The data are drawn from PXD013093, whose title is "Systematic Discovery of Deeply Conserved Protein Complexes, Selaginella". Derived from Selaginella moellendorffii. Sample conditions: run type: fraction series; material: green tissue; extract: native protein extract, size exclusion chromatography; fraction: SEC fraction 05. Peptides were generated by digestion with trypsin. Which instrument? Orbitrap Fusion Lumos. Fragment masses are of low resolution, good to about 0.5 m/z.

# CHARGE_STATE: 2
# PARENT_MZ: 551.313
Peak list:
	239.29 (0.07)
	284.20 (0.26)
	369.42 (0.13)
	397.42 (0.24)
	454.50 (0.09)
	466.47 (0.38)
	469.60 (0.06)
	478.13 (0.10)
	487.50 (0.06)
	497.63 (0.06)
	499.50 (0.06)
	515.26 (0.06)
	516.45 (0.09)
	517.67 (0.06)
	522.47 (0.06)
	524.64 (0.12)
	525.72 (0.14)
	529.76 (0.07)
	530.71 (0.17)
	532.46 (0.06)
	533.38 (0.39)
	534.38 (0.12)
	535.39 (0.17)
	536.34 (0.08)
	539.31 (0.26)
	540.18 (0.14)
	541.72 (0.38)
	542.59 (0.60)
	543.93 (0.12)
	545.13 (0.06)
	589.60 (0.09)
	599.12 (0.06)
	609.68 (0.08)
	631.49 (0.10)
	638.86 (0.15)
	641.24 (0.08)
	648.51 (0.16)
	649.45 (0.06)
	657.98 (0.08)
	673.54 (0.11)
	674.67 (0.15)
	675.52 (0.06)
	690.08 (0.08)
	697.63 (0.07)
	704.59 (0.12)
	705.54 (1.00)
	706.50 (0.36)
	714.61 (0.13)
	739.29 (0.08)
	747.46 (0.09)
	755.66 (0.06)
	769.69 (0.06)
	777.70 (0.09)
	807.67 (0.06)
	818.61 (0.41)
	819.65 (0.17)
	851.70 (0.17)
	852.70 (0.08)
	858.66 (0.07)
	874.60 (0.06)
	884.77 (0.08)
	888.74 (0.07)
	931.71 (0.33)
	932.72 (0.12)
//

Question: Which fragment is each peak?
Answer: y5 = 535.39; y6 = 648.51; y7 = 705.54; y8 = 818.61; y9 = 931.71; y9 2+ = 466.47; b4 = 397.42; b5 = 454.50; b8 = 769.69; b9 = 884.77; y6-NH3 = 631.49; a4 = 369.42; prec-H2O 2+ = 542.59; y5 isotope = 536.34; y6 isotope = 649.45; y7 isotope = 706.50; y8 isotope = 819.65; y9 isotope = 932.72

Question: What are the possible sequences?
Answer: VALLGLDSDAK
Reliability: 99%

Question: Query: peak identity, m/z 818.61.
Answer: Assignment for m/z 818.61: y8, i.e. the last 8 residues (LGLDSDAK), charge 1+.

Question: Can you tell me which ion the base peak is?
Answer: Assignment for m/z 705.54: y7, i.e. the last 7 residues (GLDSDAK), charge 1+.